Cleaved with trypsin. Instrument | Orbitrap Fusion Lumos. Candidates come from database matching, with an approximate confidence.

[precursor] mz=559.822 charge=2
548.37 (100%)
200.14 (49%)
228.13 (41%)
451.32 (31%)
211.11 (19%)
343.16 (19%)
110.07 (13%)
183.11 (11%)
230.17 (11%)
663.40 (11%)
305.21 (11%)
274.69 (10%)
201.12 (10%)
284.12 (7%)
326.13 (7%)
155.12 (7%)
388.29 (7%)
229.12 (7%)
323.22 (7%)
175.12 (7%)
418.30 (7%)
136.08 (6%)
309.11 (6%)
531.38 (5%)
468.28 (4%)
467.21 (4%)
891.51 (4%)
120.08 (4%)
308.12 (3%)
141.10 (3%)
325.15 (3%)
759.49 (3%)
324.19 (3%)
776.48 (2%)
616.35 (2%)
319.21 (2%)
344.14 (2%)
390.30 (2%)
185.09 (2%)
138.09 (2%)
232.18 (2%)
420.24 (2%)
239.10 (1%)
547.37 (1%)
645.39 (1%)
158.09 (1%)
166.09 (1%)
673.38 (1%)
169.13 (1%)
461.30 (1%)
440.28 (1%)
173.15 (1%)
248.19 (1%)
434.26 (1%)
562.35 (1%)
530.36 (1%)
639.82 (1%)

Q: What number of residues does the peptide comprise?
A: 7 residues long.

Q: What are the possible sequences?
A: NLDIDPK[TMTpro] 99%

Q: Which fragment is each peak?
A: {"y1+": 451.32, "y2+": 548.37, "y3+": 663.40, "y4+": 776.48, "y5+": 891.51, "b2+": 228.13, "b3+": 343.16, "y2-H2O+": 530.36, "y3-H2O+": 645.39, "b2-NH3+": 211.11, "b3-H2O+": 325.15, "b3-NH3+": 326.13, "a2+": 200.14, "int LD-CO": 201.12, "int LD": 229.12, "int DID": 344.14, "intact tag": 305.21}

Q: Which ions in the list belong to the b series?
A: b2 and b3.

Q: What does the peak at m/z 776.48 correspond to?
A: mz=776.48; ion=y4+; description=the last 4 residues (IDPK), charge 1+

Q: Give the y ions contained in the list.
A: y1, y2, y3, y4 and y5.